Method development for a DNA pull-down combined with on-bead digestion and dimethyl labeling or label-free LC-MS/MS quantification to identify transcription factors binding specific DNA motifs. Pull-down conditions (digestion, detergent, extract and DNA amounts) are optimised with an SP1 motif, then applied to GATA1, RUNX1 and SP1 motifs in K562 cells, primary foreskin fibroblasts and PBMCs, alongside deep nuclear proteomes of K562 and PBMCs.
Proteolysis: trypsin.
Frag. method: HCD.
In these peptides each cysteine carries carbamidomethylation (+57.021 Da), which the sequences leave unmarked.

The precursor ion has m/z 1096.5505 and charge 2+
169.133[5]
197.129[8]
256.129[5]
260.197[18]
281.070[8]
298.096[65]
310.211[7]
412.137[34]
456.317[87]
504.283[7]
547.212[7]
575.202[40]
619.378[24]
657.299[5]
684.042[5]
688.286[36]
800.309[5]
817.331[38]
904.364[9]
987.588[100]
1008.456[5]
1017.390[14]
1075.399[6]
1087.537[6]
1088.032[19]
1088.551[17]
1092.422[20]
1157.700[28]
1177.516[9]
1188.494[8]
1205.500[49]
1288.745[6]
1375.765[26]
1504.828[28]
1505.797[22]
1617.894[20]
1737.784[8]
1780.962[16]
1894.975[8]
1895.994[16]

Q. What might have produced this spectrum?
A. {"CHNYLESMGLPGTLYPVIK": "almost certain, 99%"}

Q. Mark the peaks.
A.
internal PV-CO	169.133
internal PV	197.129
internal PGT	256.129
y2	260.197
b2	298.096
internal PVI	310.211
b3	412.137
y4	456.317
b4	575.202
y5	619.378
b5	688.286
b6-NH3	800.309
b6	817.331
b7	904.364
y9	987.588
b8-H2O	1017.390
b9-NH3	1075.399
precursor-H2O^2	1087.537
precursor-NH3^2	1088.032
b9	1092.422
y11	1157.700
a10	1177.516
b10-NH3	1188.494
b10	1205.500
y12	1288.745
y13	1375.765
y14	1504.828
y15	1617.894
y16	1780.962
y17	1894.975
y17+i	1895.994

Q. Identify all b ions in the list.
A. b2, b3, b4, b5, b6, b7, b9 and b10.